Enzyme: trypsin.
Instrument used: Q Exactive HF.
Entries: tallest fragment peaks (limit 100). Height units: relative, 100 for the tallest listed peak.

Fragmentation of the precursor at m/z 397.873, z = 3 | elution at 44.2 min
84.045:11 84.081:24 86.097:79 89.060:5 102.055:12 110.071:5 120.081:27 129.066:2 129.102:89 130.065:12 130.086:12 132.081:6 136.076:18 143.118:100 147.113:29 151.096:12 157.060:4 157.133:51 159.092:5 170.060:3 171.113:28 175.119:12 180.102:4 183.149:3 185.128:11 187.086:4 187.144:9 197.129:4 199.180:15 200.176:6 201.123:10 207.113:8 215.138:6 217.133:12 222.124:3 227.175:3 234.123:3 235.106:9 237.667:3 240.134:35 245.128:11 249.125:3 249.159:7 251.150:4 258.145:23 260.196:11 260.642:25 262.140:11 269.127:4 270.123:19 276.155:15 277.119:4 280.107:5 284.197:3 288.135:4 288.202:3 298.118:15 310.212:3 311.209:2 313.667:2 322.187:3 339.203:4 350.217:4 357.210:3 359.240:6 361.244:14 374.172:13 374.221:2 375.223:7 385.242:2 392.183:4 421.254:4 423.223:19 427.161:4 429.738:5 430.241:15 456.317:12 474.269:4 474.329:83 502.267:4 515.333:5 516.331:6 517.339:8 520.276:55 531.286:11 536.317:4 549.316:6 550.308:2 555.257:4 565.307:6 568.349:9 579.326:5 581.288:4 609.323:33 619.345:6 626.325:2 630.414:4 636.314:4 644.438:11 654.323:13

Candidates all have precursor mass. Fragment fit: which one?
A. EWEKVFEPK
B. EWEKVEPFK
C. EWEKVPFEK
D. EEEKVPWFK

EWEKVPFEK, option C.

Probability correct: 0.99
Marked peaks:
imm E-H2O	84.045
imm K-NH3	84.081
a1	102.055
imm F	120.081
y1-H2O	129.102
y1-NH3	130.086
y1	147.113
imm W	159.092
y2-H2O	258.145
y4++	260.642
y2	276.155
a2	288.135
b2-H2O	298.118
internal EKV-H2O	339.203
internal EKV	357.210
internal PFE	374.172
y6++	374.221
y3	423.223
b3-H2O	427.161
y7-H2O++	429.738
y4-H2O	502.267
y4	520.276
b4-H2O	555.257
y5	619.345
b5-H2O	654.323